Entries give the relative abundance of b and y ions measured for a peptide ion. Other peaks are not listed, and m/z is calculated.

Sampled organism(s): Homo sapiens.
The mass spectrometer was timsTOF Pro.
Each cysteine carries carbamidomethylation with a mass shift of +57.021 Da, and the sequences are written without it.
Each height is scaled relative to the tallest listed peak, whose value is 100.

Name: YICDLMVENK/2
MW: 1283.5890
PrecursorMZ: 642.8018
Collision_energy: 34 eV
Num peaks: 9
261.156 87 y(2)
390.198 70 y(3)
437.185 10 b(3)
489.267 60 y(4)
552.212 67 b(4)
665.296 100 b(5)
733.391 56 y(6)
848.418 82 y(7)
1008.449 80 y(8)

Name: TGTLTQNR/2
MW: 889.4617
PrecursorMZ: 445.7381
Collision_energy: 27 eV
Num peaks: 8
289.162 8 y(2)
373.208 9 b(4)
417.220 17 y(3)
518.268 100 y(4)
631.352 29 y(5)
716.357 5 b(7)
732.400 22 y(6)
789.421 12 y(7)

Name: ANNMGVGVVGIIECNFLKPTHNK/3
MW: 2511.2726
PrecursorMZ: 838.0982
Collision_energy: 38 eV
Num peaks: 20
261.156 66 y(2)
300.130 56 b(3)
431.171 70 b(4)
488.192 76 b(5)
499.262 56 y(4)
587.261 53 b(6)
596.315 87 y(5)
724.410 81 y(6)
743.350 50 b(8)
750.885 65 y(12)^2
835.938 75 y(14)^2
837.494 18 y(7)
885.472 53 y(15)^2
935.006 70 y(16)^2
963.517 100 y(17)^2
1013.051 53 y(18)^2
1041.562 73 y(19)^2
1098.605 87 y(9)
1107.082 99 y(20)^2
1500.763 50 y(12)

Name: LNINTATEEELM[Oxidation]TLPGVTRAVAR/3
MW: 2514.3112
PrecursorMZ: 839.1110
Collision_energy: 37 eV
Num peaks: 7
455.261 28 b(4)
556.309 46 b(5)
857.436 25 b(8)
980.512 41 y(18)^2
1031.036 100 y(19)^2
1201.621 30 y(22)^2
1228.606 41 b(11)

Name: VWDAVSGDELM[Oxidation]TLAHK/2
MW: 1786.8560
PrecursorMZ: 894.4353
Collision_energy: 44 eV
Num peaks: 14
286.155 49 b(2)
401.182 63 b(3)
468.293 54 y(4)
472.219 40 b(4)
569.341 63 y(5)
571.287 66 b(5)
715.341 32 b(7)
716.376 100 y(6)
829.460 7 y(7)
958.503 95 y(8)
1130.551 37 y(10)
1217.583 48 y(11)
1502.716 59 y(14)
1504.699 33 b(14)

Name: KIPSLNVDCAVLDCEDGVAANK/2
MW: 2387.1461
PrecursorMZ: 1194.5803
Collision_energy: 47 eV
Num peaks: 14
332.193 70 y(3)
403.230 43 y(4)
426.271 61 b(4)
539.355 35 b(5)
559.320 55 y(6)
653.398 69 b(6)
674.347 44 y(7)
752.466 39 b(7)
867.493 100 b(8)
963.420 84 y(9)
1098.561 37 b(10)
1197.630 40 b(11)
1310.714 61 b(12)
1636.694 36 y(15)

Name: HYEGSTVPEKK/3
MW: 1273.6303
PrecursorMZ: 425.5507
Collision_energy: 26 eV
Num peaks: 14
251.155 11 y(4)^2
275.208 32 y(2)
301.130 18 b(2)
404.250 21 y(3)
430.172 23 b(3)
487.194 33 b(4)
501.303 100 y(4)
574.226 25 b(5)
600.372 7 y(5)
675.273 29 b(6)
701.419 7 y(6)
774.342 9 b(7)
788.451 4 y(7)
974.515 5 y(9)

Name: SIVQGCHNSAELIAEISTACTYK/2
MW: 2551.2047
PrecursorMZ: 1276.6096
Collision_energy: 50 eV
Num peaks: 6
571.254 10 y(4)
642.292 100 y(5)
743.339 68 y(6)
830.371 71 y(7)
1072.498 53 y(9)
1296.600 48 b(12)